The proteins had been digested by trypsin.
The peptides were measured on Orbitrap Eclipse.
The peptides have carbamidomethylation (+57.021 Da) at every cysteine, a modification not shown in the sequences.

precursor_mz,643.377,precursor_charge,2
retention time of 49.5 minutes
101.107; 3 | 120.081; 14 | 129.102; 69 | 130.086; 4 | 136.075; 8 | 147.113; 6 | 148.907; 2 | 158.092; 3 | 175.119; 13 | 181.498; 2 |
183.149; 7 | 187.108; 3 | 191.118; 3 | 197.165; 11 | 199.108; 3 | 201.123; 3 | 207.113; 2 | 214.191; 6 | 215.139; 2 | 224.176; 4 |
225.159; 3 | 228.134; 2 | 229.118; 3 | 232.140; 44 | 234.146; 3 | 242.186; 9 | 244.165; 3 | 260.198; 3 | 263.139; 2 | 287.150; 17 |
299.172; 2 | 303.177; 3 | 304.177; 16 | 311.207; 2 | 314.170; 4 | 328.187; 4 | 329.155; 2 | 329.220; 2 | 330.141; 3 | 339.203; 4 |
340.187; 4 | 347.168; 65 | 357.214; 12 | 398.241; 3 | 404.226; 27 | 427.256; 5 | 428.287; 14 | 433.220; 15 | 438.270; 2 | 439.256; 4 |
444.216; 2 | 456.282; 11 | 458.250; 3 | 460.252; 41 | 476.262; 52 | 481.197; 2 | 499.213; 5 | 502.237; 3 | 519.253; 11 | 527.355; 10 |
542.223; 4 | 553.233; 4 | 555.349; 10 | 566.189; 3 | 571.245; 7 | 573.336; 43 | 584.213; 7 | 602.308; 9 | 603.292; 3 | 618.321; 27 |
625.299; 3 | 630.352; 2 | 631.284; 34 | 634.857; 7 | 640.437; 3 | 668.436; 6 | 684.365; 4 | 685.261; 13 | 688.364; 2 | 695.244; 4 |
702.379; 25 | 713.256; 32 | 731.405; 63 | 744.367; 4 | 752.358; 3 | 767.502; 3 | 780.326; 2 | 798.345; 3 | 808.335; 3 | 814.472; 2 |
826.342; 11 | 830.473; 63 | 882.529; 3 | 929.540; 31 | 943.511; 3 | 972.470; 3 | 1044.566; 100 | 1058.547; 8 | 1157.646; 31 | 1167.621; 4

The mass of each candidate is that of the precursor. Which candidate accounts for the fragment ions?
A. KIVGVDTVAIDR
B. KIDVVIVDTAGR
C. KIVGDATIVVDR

B, that is, KIDVVIVDTAGR.

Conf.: very strong
Peak identities:
101.107 a1
158.092 y1-17
175.119 y1
201.123 internal ID-28
214.191 a2
224.176 b2-18
225.159 b2-17
229.118 internal ID
232.140 y2
242.186 b2
303.177 y3
314.170 internal DVV
328.187 internal IDV
329.220 a3
339.203 b3-18
340.187 b3-17
357.214 b3
404.226 y4
427.256 internal IDVV
428.287 a4
438.270 b4-18
439.256 b4-17
456.282 b4
519.253 y5
527.355 a5
555.349 b5
618.321 y6
640.437 a6
668.436 b6
731.405 y7
767.502 b7
830.473 y8
882.529 b8
929.540 y9
1044.566 y10
1157.646 y11